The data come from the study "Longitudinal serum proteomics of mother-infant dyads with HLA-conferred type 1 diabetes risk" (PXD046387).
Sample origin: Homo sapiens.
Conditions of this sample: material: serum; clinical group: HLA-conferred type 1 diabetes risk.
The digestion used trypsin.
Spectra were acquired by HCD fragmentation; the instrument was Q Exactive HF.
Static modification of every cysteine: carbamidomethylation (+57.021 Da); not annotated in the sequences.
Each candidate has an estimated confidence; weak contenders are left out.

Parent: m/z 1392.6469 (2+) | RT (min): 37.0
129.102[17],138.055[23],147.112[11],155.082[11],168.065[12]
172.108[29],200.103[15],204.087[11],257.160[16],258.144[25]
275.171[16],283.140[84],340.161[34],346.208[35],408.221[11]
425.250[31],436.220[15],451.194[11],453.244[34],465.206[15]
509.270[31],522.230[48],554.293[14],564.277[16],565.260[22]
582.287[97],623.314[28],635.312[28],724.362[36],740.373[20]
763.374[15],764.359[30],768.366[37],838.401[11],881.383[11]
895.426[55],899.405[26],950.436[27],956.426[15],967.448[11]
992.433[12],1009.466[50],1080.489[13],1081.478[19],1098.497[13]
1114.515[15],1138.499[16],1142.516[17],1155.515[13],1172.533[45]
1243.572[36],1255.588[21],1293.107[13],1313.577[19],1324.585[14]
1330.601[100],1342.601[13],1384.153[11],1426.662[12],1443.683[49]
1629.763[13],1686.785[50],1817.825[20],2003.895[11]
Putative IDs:
* QAPGQGLEWMGWISAYNGNTNYAQK (confidence 0.99)
Mods: none | Monoisotopic mass: 2783.2762 Da | Mass error: +1.1 ppm | Bond coverage: 18 of 24 | Precursor neutral mass: 2783.279 Da
Ion assignments: [(129.102, "y1-H2O"), (147.112, "y1"), (155.082, "int(PG)"), (172.108, "a2"), (200.103, "b2"), (257.160, "y2-H2O"), (258.144, "y2-NH3"), (275.171, "y2"), (283.140, "int(PGQ)"), (340.161, "int(PGQG)"), (346.208, "y3"), (453.244, "int(PGQGL)"), (465.206, "b5-NH3"), (509.270, "y4"), (522.230, "b6-NH3"), (582.287, "int(PGQGLE)"), (623.314, "y5"), (635.312, "b7-NH3"), (724.362, "y6"), (763.374, "b8-H2O"), (764.359, "b8-NH3"), (838.401, "y7"), (895.426, "y8"), (950.436, "b9-NH3"), (992.433, "y9-NH3"), (1009.466, "y9"), (1080.489, "b10-H2O"), (1081.478, "b10-NH3"), (1098.497, "b10"), (1114.515, "y19-H2O++"), (1138.499, "b11-NH3"), (1155.515, "b11"), (1172.533, "y10"), (1243.572, "y11"), (1293.107, "y23++"), (1313.577, "y12-NH3"), (1324.585, "b12-NH3"), (1330.601, "y12"), (1426.662, "y13-NH3"), (1443.683, "y13"), (1629.763, "y14"), (1686.785, "y15"), (1817.825, "y16"), (2003.895, "y17")]